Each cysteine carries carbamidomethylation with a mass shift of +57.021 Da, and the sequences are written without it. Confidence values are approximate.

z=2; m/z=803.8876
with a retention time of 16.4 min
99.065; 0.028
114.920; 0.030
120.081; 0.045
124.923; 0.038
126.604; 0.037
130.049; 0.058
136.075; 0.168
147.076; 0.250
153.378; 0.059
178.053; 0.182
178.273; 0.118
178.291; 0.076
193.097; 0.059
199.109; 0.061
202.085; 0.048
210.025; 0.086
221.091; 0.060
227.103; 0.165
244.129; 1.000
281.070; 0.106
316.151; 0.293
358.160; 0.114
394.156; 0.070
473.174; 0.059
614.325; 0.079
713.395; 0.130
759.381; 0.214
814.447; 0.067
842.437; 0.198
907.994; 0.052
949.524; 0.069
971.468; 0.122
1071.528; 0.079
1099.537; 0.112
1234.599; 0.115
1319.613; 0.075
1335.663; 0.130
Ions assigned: {"147.08": "y1 +Q", "244.13": "y2 +P", "614.33": "b5", "713.40": "b6 +V", "842.44": "b7 +E", "1099.54": "b9 +EQ", "130.05": "y1-NH3", "227.10": "y2-NH3", "814.45": "a7", "199.11": "internal TP", "358.16": "internal VEE", "136.08": "imm Y"}
Peptide candidates:
#1 RTNEIVEEQYTPQ - secure
Modified residues: none
Elemental formula: C68H107N19O26
Monoisotopic mass: 1605.7635 Da
Precursor mass error: -1.8 ppm
Backbone bonds with an ion: 6 of 12
Protein match: Secretogranin-2 (SCG2, P13521)
Location: 181-193
Protein's organism: Homo sapiens
Neutral mass: 1605.761 Da
Termini: one end was not made by the enzyme

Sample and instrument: Organism: Homo sapiens. Sample details: material: conditioned medium; strain: leader subpopulation. The digestion used trypsin. The instrument was Thermo Orbitrap Fusion Lumos Tribrid, and the fragmentation method was HCD.